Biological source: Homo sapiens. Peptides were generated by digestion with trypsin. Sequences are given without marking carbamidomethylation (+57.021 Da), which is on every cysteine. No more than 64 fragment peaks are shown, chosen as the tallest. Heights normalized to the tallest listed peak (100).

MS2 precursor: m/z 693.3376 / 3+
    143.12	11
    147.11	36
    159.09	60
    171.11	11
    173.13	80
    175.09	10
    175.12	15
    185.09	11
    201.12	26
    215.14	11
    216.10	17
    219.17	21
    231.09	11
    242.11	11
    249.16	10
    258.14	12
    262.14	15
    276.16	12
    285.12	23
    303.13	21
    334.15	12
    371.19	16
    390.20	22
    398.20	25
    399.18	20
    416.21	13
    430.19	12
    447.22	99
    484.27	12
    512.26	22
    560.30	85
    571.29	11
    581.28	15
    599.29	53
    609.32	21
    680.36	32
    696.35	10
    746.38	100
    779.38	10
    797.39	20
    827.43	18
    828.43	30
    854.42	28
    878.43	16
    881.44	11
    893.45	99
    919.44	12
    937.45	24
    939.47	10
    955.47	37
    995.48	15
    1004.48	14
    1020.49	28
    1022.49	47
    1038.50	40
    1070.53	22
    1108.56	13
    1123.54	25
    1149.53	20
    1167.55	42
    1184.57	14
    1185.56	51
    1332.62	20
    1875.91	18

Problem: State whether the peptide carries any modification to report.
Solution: Nope.

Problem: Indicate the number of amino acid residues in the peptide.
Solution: It has 19 residues.

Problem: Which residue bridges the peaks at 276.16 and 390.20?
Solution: That is a gap of 114.04, so it matches asparagine (N) (residue mass 114.04).

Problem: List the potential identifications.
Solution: GFGHLSPTGTTEFWLGNEK (very high, 99%)

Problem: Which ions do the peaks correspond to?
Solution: 746.38 is y6 | 893.45 is y7 | 447.22 is y4 | 560.30 is y5 | 173.13 is int. LS-28 | 159.09 is immonium W | 599.29 is b6 | 1185.56 is b12 | 1022.49 is y8 | 1167.55 is b12-18 | 1038.50 is b11-18 | 955.47 is b10 | 147.11 is y1 | 854.42 is b9 | 201.12 is int. LS | 1123.54 is y9 | 937.45 is y17^2+ | 390.20 is y3 | 512.26 is b5 | 1332.62 is b13 | 797.39 is b8 | 399.18 is b4 | 371.19 is a4 | 581.28 is b6-18 | 1004.48 is y8-18 | 276.16 is y2 | 334.15 is int. FW | 430.19 is y4-17 | 258.14 is y2-18 | 231.09 is int. TE | 185.09 is int. SP | 143.12 is int. LG-28 | 171.11 is int. LG | 696.35 is b7 | 779.38 is b8-18

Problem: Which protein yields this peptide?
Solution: Fibrinogen gamma chain (FGG, P02679), residues 240 to 258.

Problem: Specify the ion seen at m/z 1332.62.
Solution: The m/z 1332.62 peak is b13, meaning the first 13 residues (GFGHLSPTGTTEF), charge 1+.

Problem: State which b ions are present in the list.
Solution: b4, b5, b6, b7, b8, b9, b10, b12 and b13.